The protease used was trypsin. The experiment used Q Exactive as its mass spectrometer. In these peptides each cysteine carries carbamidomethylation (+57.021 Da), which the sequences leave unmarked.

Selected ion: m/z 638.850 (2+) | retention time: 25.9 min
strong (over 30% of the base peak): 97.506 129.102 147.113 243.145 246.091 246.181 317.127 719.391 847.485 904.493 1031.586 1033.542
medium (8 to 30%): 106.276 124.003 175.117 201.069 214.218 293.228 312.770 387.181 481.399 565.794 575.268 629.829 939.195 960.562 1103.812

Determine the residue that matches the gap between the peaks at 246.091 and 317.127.
The distance between the peaks is 71.036, which fits the residue mass of alanine (A), 71.037.

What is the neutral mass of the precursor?
M = (m/z − 1.00728) × 2 = 1275.685 Da.

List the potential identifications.
MNAIKSEKEVK
Probability: 99%

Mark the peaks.
147.113 y1, 246.181 y2, 719.391 y6, 847.485 y7, 960.562 y8, 246.091 b2, 317.127 b3, 565.794 b10 2+, 129.102 y1-H2O

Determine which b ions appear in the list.
b2, b3 and b10.

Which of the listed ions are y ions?
y1, y2, y6, y7 and y8.

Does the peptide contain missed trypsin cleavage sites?
n = 2; after K5 and K8.

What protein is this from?
Putative ATP synthase F1, alpha subunit (C4B63_56g34, A0A2V2V3X2, Trypanosoma cruzi), residues 555 to 565; the same sequence is also encoded elsewhere (other genes: 7).